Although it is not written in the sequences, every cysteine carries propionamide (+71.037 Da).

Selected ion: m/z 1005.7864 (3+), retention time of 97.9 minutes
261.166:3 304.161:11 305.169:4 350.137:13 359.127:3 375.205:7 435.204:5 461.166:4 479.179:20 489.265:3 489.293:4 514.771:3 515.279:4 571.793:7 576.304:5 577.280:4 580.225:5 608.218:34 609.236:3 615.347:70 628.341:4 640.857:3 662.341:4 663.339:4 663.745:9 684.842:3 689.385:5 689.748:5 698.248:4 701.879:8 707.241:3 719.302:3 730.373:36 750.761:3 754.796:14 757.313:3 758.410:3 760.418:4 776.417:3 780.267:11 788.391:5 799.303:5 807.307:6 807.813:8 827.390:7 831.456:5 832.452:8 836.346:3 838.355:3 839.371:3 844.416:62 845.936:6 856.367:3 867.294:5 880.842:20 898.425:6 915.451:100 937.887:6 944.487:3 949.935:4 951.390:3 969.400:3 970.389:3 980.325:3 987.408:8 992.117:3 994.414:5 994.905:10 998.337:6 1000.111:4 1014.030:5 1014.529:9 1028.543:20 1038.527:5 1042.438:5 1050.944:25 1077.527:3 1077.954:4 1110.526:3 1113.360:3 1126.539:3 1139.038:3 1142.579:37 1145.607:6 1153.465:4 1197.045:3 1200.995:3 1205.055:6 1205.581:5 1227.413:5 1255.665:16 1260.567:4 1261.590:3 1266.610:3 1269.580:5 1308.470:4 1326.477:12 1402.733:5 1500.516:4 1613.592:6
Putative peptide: SDFEEN[Deamidated]GSMDNVCLFLNLANDPTIER
Reliability: probable, 95%
Modified residues: deamidation on N6 | Calculated mass: 3014.3274 Da | Precursor error: +3.3 ppm | Bonds covered: 19 of 25 | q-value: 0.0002 | Taxon: Homo sapiens | Neutral mass: 3014.337 Da
Matched peaks: y2 (304.161), b3 (350.137), int FLN (375.205), int CLF (435.204), b4-H2O (461.166), b4 (479.179), y9²⁺ (514.771), y10²⁺ (571.793), a5 (580.225), b5 (608.218), y5 (615.347), y11²⁺ (628.341), y12²⁺ (701.879), y6 (730.373), y13²⁺ (758.410), b7 (780.267), y7-NH3 (827.390), y7 (844.416), b8 (867.294), y8-NH3 (898.425), y8 (915.451), b9-H2O (980.325), b9 (998.337), precursor-NH3³⁺ (1000.111), y9 (1028.543), b10 (1113.360), y10 (1142.579), b11 (1227.413), y11 (1255.665), y22-NH3²⁺ (1260.567), b12-H2O (1308.470), b12 (1326.477), y12 (1402.733), b13 (1500.516), b14 (1613.592)

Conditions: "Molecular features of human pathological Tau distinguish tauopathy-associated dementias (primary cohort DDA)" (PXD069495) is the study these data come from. The origin of the sample is Homo sapiens. Conditions of this sample: material: cerebral cortex; clinical group: Alzheimer disease; extract: sarkosyl-insoluble fraction. Enzymatic digestion was performed using trypsin. For these measurements the instrument was timsTOF Pro.